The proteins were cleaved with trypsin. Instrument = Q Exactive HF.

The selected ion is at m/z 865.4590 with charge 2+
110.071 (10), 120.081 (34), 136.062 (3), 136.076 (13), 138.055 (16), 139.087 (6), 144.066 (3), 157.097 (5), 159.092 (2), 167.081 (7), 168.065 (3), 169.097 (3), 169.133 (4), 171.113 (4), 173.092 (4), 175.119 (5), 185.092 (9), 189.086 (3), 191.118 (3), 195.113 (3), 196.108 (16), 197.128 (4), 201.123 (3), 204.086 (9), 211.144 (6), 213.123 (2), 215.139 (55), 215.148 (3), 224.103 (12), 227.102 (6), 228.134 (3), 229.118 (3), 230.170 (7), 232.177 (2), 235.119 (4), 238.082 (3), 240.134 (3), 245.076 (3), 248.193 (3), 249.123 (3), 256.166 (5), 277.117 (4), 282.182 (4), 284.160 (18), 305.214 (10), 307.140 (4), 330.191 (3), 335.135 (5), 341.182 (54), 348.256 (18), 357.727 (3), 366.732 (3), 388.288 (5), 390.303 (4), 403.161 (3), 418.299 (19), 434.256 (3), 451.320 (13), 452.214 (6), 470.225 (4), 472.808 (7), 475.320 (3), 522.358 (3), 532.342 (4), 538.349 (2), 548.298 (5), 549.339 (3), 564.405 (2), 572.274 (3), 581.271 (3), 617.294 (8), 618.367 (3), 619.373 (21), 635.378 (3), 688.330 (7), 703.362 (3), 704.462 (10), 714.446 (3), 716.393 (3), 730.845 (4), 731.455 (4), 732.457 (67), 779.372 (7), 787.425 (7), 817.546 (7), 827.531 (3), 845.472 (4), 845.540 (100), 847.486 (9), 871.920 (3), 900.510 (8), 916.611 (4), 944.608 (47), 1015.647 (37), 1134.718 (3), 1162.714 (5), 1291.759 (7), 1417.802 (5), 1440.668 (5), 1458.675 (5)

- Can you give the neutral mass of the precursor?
  The expression (m/z − 1.00728) × 2 evaluates to 1728.903 Da.

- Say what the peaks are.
  215.139 y2 +PV | 418.299 b1 +[TMTpro]-L | 475.320 b2 +G | 532.342 b3 +G | 619.373 b4 +S | 732.457 b5 +L | 845.540 b6 +I | 944.608 b7 +V | 1015.647 b8 +A | 1162.714 b9 +F | 1291.759 b10 +E | 197.128 y2-18 | 284.160 y3-98 | 341.182 y4-98 | 470.225 y5-98 | 617.294 y6-98 | 688.330 y7-98 | 714.446 b5-18 | 827.531 b6-18 | 1417.802 b12-98 | 390.303 a1 | 704.462 a5 | 817.546 a6 | 916.611 a7 | 1134.718 a9 | 171.113 internal VA | 201.123 internal SL | 249.123 internal FE-28 | 277.117 internal FE | 120.081 F immonium | 305.214 cleaved tag

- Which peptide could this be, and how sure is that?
  [TMTpro]-LGGSLIVAFEGS[Phospho]PV, very strong